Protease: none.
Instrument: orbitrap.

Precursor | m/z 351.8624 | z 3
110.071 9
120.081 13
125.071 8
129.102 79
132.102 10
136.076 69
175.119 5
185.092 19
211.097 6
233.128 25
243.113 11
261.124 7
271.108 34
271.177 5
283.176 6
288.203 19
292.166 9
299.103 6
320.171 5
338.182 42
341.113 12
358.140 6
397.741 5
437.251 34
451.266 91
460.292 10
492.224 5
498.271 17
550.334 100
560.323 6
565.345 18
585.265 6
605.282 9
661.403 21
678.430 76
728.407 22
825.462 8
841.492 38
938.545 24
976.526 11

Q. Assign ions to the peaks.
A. 132.102 y1, 288.203 y2, 451.266 y3, 550.334 y4, 678.430 y5, 841.492 y6, 938.545 y7, 271.177 y2-17, 661.403 y5-17, 358.140 b3-18, 185.092 a2, 233.128 int. PY-28, 261.124 int. PY, 292.166 int. YK, 320.171 int. YR, 136.076 Y immonium

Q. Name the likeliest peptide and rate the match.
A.
#1 DPYKVYRI 0.99

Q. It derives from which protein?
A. Interferon regulatory factor 4 (IRF4, Q15306), residues 120 to 127.

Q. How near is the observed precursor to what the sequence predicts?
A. The calculated m/z equals 351.8624; accordingly, the error equals -0.1 ppm.